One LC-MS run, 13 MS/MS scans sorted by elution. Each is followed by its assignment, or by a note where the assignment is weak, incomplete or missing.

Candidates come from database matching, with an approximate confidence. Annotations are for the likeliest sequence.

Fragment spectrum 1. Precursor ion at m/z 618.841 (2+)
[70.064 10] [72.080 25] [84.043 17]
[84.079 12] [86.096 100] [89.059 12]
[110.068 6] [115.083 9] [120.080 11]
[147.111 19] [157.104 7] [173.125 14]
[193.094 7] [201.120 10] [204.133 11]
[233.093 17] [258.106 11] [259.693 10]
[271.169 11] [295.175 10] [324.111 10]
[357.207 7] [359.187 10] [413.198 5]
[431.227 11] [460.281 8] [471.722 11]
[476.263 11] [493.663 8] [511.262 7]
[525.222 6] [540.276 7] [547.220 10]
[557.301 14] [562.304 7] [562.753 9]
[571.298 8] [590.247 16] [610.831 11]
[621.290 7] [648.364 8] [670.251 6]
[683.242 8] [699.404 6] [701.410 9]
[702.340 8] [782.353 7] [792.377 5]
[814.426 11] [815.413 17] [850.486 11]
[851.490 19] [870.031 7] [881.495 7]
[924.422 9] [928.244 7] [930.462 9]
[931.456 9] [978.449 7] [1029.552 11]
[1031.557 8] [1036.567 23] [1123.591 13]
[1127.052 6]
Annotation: imm. E-H2O at 84.043, imm. K-NH3 at 84.079, imm. L/I at 86.096, y1 at 147.111, a2 at 173.125, b2 at 201.120, internal GEA at 258.106, y10 2+ at 562.304, b6 at 571.298, y5-H2O at 648.364, b7 at 699.404, b8 at 814.426, y7 at 850.486, y9 at 1036.567, y10 at 1123.591
Suggested sequence: ISGEALKDLYK, confident
Formula: C56H93N13O18; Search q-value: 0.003; Neutral mass: 1235.667 Da; Stretches of unproven order: G3-E4, A5-L6, L9-Y10

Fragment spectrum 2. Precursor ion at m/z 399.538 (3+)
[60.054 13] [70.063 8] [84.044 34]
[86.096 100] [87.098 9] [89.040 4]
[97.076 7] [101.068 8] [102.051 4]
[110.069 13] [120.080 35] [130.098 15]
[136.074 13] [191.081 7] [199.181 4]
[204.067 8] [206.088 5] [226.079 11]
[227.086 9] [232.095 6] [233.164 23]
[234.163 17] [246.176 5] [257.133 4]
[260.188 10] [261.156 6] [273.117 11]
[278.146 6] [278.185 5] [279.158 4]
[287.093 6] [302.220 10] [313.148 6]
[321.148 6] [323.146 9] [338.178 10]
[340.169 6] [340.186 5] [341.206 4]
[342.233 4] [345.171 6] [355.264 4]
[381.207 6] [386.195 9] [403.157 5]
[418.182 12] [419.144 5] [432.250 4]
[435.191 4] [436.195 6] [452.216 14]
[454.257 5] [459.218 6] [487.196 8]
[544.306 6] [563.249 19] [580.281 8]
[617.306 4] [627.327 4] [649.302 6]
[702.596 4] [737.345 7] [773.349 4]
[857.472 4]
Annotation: imm. E-H2O at 84.044, imm. L/I at 86.096, imm. L/I isotope at 87.098, imm. F at 120.080, imm. Y at 136.074, a2 at 233.164, b2 at 261.156, y2 at 338.178, y3-NH3 at 435.191, y3 at 452.216, y4-NH3 at 563.249, y4 at 580.281
Suggested sequence: IFENLQNYR, probable
Formula: C54H81N15O16; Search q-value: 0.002; Neutral mass: 1195.592 Da; Stretches of unproven order: I1-F2, E3-L5, Y8-R9

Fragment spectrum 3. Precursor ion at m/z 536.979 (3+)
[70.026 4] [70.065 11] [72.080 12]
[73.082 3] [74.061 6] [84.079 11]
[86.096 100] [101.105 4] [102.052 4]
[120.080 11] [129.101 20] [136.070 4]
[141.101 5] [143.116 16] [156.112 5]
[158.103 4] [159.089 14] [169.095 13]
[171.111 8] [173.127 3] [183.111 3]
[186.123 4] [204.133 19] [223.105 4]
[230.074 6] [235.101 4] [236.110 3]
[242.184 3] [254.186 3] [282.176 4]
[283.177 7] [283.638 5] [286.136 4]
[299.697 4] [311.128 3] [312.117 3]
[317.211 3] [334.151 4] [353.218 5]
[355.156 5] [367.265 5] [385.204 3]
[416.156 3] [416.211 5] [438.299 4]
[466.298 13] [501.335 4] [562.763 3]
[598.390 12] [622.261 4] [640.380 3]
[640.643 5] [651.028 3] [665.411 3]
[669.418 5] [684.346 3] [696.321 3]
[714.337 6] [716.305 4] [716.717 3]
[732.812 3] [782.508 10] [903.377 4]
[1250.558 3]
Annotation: imm. P at 70.065, imm. V at 72.080, y1 2+ at 74.061, imm. K-NH3 at 84.079, imm. L/I at 86.096, imm. K at 101.105, y1-H2O at 129.101, internal AP-CO at 141.101, a2 at 143.116, internal AP at 169.095, b2 at 171.111, y2-H2O at 186.123, y2 at 204.133, internal DN at 230.074, internal IAP at 282.176, b3 at 286.136, y6 2+ at 299.697, y3 at 317.211, internal IAPA at 353.218, y5 at 501.335, y6 at 598.390, y7 at 669.418, b7-H2O at 696.321, b7 at 714.337, y8 at 782.508
Suggested sequence: AVDNVNTIIAPALIGK, confident
Formula: C72H125N19O22; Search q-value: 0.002; Neutral mass: 1607.915 Da; Stretches of unproven order: A1-V2, N4-T7, A12-L13

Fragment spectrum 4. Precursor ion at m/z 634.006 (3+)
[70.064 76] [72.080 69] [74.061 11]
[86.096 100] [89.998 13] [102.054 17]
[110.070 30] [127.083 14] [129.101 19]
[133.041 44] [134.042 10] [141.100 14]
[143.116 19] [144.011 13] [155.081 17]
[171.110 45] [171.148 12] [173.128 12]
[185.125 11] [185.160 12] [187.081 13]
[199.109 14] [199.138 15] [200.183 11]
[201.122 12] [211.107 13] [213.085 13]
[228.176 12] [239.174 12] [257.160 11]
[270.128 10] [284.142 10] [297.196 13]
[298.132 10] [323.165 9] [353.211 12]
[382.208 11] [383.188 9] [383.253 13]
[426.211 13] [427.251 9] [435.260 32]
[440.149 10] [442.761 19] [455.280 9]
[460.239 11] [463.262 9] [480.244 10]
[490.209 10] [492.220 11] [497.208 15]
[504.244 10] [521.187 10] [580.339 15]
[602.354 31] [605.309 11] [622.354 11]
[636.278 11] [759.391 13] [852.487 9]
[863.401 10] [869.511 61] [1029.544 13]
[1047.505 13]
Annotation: imm. P at 70.064, imm. V at 72.080, imm. L/I at 86.096, imm. C(cam) at 133.041, a2 at 143.116, internal PG at 155.081, b2 at 171.110, internal VT-CO at 173.128, internal AI at 185.125, internal VT at 201.122, internal PGLN at 382.208, y8 2+ at 435.260, y5 at 602.354, y14 2+ at 759.391, y8-NH3 at 852.487, y8 at 869.511, y9 at 1029.544
Suggested sequence: VAIVTC[Carbamidomethyl]GGLC[Carbamidomethyl]PGLNTVIR, probable
Formula: C81H142N24O24S2; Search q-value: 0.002; Neutral mass: 1898.996 Da; Stretches of unproven order: V1-A2, I3-V4, T5-L9, P11-L13, N14-R18

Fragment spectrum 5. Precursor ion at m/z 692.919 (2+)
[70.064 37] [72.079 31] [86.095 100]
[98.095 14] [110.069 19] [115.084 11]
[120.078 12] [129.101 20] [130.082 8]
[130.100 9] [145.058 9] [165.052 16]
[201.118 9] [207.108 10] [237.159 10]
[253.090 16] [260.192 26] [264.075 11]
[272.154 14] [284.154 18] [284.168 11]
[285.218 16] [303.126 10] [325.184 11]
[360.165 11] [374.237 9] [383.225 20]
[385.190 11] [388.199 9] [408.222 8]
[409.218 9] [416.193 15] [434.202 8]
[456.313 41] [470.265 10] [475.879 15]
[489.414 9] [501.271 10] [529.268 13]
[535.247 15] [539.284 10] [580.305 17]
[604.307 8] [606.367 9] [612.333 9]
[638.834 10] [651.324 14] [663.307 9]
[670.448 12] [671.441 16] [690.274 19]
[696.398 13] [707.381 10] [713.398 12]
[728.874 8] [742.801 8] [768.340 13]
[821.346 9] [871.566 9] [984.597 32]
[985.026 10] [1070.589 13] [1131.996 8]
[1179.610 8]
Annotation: imm. P at 70.064, imm. V at 72.079, imm. L/I at 86.095, y1-H2O at 129.101, y2 at 260.192, b4-H2O at 383.225, y4 at 456.313, y6 at 670.448, y9 at 984.597
Suggested sequence: ITSVNSLTLPVLK, probable
Formula: C63H113N15O19; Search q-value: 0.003; Neutral mass: 1383.823 Da; Stretches of unproven order: I1-V4, N5-L7, T8-L9, P10-V11, L12-K13

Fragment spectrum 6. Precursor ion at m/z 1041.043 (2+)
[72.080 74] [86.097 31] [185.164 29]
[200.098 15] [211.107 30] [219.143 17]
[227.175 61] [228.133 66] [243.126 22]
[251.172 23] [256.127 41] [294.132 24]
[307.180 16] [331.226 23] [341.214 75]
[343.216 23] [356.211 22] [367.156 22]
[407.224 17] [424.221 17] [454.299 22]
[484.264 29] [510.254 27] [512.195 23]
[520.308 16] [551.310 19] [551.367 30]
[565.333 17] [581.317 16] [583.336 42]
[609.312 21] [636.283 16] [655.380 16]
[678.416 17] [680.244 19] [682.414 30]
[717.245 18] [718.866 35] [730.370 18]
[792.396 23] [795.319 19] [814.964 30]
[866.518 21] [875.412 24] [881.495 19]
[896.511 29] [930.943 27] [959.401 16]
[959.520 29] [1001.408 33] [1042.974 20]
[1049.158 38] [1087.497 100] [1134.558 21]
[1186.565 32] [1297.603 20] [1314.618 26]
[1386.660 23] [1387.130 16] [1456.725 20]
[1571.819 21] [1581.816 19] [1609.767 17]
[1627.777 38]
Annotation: imm. V at 72.080, imm. L/I at 86.097, b2-NH3 at 211.107, b2 at 228.133, b3 at 341.214, b4 at 454.299, y4 at 510.254, b5-H2O at 565.333, b5 at 583.336, y5 at 609.312, b6-H2O at 678.416, y7 at 875.412, y9 at 1087.497, y10 at 1186.565, y11-NH3 at 1297.603, y11 at 1314.618, b14 at 1571.819, y14-H2O at 1609.767, y14 at 1627.777
Suggested sequence: VQLLEIAQVPDEHVSEFK, confident
Formula: C94H149N23O30; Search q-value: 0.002; Neutral mass: 2080.071 Da; Stretches of unproven order: V1-Q2, I6-A7, P10-D11, E12-H13, S15-K18

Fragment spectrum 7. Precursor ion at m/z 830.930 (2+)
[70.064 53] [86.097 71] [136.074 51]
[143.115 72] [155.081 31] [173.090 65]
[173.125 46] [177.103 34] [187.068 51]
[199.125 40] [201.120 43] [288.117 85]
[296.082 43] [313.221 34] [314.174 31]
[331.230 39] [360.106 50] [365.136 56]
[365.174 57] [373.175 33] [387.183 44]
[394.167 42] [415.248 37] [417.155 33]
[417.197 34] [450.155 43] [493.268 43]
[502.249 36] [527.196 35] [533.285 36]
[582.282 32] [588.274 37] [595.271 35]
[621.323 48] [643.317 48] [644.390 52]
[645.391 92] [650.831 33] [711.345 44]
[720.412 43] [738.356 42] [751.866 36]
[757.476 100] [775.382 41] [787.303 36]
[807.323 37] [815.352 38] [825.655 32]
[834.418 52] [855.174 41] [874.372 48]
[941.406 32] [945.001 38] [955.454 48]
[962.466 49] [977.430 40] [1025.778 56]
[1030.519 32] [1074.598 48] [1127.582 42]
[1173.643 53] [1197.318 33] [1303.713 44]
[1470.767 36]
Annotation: imm. L/I at 86.097, b2-H2O at 155.081, b2 at 173.090, b3 at 288.117, y3-H2O at 313.221, y3 at 331.230, y6 at 644.390, y7 at 757.476, b8-H2O at 787.303, y14-H2O at 1470.767
Suggested sequence: ATDSEATEVIIEAALK, probable
Formula: C71H121N17O28; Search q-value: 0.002; Neutral mass: 1659.845 Da; Stretches of unproven order: A1-T2, S4-V9, I11-A13, A14-K16

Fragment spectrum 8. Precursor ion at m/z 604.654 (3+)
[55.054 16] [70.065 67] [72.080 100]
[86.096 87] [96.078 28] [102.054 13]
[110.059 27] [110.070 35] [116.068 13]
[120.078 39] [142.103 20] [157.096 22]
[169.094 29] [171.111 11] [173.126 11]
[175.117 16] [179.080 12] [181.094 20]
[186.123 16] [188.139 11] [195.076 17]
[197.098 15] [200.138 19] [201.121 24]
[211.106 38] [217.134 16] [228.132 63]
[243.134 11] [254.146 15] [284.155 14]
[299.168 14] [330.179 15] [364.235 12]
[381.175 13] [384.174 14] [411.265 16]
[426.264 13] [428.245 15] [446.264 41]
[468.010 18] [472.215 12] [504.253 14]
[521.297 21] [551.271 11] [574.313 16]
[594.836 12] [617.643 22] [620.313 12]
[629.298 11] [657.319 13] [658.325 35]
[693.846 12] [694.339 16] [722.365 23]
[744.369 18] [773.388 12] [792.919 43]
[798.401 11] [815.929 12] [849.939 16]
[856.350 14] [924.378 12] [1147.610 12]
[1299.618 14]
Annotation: imm. P at 70.065, imm. V at 72.080, imm. L/I at 86.096, imm. E at 102.054, y1 at 175.117, a2 at 200.138, b2-NH3 at 211.106, b2 at 228.132, b4 at 426.264, y4 at 446.264, y10 2+ at 658.325, y11 2+ at 693.846, y13 2+ at 792.919, y14 2+ at 849.939
Suggested sequence: LNVVAPWREWDITGR, probable
Formula: C83H126N24O22; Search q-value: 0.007; Neutral mass: 1810.940 Da; Stretches of unproven order: P6-D11, I12-G14

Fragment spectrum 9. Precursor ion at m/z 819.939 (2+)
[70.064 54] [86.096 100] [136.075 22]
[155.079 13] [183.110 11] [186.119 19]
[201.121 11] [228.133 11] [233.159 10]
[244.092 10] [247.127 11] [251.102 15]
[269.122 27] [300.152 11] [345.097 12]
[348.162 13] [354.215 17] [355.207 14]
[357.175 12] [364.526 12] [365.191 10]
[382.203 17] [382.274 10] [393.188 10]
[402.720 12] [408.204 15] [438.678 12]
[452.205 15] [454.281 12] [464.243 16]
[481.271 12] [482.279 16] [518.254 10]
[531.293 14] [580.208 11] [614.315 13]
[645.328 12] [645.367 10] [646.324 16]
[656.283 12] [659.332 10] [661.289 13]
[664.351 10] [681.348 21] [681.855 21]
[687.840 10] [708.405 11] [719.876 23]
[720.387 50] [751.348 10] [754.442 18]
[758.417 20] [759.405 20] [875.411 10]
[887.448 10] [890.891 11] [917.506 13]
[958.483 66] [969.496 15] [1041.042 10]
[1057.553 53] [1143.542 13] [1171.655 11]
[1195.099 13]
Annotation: imm. P at 70.064, imm. L/I at 86.096, b2-H2O at 183.110, b2 at 201.121, internal IGG at 228.133, internal PGN at 269.122, internal VAE at 300.152, internal ELN at 357.175, internal PGNL at 382.203, b5-NH3 at 452.205, internal PGNLV at 481.271, y6 at 645.328, b7-NH3 at 664.351, y14 2+ at 719.876, y7 at 758.417, y8 at 887.448, y9 at 958.483, y10 at 1057.553
Suggested sequence: LSPGNLVAELNEIGGR, probable
Formula: C70H119N21O24; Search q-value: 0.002; Neutral mass: 1637.863 Da; Stretches of unproven order: L1-S2, P3-L6, N11-R16

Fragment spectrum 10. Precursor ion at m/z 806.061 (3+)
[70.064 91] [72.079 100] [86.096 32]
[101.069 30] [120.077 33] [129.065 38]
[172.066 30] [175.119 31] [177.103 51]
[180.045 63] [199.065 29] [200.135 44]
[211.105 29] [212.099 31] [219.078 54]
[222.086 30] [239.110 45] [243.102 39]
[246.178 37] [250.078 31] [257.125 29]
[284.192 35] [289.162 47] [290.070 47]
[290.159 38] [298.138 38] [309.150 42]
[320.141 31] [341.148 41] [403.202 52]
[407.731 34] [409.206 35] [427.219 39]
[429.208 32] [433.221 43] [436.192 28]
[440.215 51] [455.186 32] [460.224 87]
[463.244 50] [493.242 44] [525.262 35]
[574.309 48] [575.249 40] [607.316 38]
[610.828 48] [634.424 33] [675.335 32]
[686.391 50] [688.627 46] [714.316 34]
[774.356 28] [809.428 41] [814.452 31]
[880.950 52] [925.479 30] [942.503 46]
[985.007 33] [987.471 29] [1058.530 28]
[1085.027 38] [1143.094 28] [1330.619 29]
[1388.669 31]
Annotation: imm. V at 72.079, imm. L/I at 86.096, imm. Q at 101.069, y1 at 175.119, a2 at 219.078, y2 at 289.162, y3 at 403.202, y7 2+ at 407.731, y4 at 460.224, y8-NH3 2+ at 463.244, y6 at 686.391, y7 at 814.452, y8-NH3 at 925.479, y8 at 942.503
Suggested sequence: DMVGQQINVTC[Carbamidomethyl]EVQQLLGNNR, probable
Formula: C98H166N32O35S2; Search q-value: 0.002; Neutral mass: 2415.161 Da; Stretches of unproven order: D1-V13

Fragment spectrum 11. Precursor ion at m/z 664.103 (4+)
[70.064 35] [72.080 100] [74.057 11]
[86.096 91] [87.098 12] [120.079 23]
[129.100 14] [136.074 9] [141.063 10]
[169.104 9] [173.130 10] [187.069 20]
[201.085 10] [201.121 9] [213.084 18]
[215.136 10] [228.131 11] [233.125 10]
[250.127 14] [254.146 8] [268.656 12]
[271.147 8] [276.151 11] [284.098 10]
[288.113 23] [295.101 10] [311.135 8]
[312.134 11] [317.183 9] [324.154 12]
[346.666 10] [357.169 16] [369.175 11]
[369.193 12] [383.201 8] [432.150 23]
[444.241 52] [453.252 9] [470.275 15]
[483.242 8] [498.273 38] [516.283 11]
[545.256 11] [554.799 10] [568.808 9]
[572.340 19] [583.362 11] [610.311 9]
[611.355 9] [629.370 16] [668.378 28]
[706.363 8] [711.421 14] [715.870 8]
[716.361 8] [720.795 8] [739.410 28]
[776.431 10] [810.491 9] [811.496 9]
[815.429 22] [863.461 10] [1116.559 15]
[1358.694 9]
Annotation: no ion series assigned
Suggested sequence: unidentified
Neutral mass: 2652.383 Da

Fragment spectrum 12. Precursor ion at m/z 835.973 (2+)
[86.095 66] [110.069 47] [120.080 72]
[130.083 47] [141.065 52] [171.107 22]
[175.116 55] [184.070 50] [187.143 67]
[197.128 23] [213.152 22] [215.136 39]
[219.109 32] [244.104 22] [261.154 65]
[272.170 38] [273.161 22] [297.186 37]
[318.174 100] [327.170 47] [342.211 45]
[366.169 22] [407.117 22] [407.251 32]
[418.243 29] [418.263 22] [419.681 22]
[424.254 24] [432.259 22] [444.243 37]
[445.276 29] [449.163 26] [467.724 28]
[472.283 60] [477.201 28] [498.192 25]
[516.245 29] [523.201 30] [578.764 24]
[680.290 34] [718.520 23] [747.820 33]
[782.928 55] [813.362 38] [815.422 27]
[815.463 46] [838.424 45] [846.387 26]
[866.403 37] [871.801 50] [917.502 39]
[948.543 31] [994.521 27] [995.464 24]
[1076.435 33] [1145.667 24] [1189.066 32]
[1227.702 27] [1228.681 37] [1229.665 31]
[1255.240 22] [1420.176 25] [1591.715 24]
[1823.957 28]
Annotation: imm. L/I at 86.095, imm. F at 120.080, y1 at 175.116, y2 at 272.170, y4 at 472.283, b8 at 815.463
Suggested sequence: VAFVLIDGLGDVSLPR, probable
Formula: C77H127N19O22; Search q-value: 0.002; Neutral mass: 1669.931 Da; Stretches of unproven order: V1-G8, L9-V12, S13-L14

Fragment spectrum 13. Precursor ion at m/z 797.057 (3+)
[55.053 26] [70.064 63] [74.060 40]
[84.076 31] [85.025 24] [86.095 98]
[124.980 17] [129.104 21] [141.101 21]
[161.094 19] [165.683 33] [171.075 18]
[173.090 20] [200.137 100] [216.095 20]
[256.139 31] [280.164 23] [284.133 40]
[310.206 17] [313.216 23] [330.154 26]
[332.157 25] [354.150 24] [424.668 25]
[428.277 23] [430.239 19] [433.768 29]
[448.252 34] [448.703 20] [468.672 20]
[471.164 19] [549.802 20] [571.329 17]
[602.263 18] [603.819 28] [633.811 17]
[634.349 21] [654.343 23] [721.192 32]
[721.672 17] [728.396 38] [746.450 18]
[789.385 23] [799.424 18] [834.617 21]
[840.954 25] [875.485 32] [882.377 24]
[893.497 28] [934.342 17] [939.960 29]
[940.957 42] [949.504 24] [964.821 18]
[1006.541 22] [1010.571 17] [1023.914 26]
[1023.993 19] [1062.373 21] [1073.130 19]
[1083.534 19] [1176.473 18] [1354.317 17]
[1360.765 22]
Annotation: imm. P at 70.064, y1 2+ at 74.060, imm. L/I at 86.095, a2 at 200.137, y5-NH3 2+ at 280.164, y4-H2O at 430.239, y4 at 448.252, y7 at 746.450, y8 at 875.485, y16 2+ at 939.960, y17-H2O 2+ at 1023.993
Suggested sequence: NLPWEC[Carbamidomethyl]TEEELIELGKPFGK, probable
Formula: C108H165N25O34S; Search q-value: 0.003; Neutral mass: 2388.149 Da; Stretches of unproven order: N1-W4, E5-I12, L14-K16, P17-G19

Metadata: Proteolytic enzyme: trypsin. Which instrument? 6540 Q-TOF LC/MS.